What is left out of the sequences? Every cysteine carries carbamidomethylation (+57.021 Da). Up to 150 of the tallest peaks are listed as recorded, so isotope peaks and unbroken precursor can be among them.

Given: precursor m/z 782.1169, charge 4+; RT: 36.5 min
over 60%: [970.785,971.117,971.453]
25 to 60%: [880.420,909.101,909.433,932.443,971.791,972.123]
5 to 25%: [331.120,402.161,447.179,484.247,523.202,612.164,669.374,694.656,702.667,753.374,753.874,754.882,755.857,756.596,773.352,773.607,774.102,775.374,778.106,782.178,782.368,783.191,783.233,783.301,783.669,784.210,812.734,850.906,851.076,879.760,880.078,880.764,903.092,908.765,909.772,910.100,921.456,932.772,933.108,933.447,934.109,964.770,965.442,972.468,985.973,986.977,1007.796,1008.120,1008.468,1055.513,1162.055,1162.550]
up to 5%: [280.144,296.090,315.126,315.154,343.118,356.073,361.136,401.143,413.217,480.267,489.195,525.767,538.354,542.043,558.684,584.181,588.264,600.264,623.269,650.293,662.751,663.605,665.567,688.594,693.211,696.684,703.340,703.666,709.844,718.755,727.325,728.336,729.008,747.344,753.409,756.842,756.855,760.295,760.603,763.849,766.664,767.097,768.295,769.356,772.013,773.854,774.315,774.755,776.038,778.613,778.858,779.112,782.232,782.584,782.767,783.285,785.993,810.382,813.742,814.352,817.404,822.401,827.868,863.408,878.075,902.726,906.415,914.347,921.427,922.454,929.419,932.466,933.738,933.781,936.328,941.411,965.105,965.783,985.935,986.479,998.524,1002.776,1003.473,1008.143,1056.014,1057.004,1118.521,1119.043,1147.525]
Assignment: SQDASSNLSQHEAAGHPHSWSLEMLLHR
Chance of being right: 90%
PTMs: none
Calculated mass: 3124.4533 Da
Explained intensity: 48%
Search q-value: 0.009
Neutral mass: 3124.438 Da
Order taken from the database: S1-Q2, S6-N7, A13-H16, P17-W20, S21-E23, L25-R28
Assignments: y4 (538.35), y5 (669.37), y8 (998.52), y12^2+ (753.37), y16^2+ (921.46), y17^2+ (985.97), y18^3+ (703.34), y19^2+ (1118.52), y20^2+ (1162.06), y21^3+ (812.73), y23^3+ (879.76), y24^3+ (908.77), y25^3+ (932.44), y26^3+ (970.79), y26^4+ (728.34), b3 (331.12), b4 (402.16), b5 (489.20), QDA internal (315.13), y12^2+ M+1 (753.87), y24^3+ M+1 (909.10), y24^3+ M+2 (909.43), y24^3+ M+3 (909.77), y25^3+ M+1 (932.77), y25^3+ M+2 (933.11), y25^3+ M+3 (933.45), y26^3+ M+1 (971.12), y26^3+ M+2 (971.45), y26^3+ M+3 (971.79), y17^2+ M+1 (986.48), y17^2+ M+2 (986.98), y20^2+ M+1 (1162.55)

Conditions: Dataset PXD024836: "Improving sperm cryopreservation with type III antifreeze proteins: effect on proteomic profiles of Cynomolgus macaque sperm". Experimental condition: organism: Macaca fascicularis; material: sperm. Proteolysis was carried out with trypsin. Mass spectrometer used: timsTOF Pro.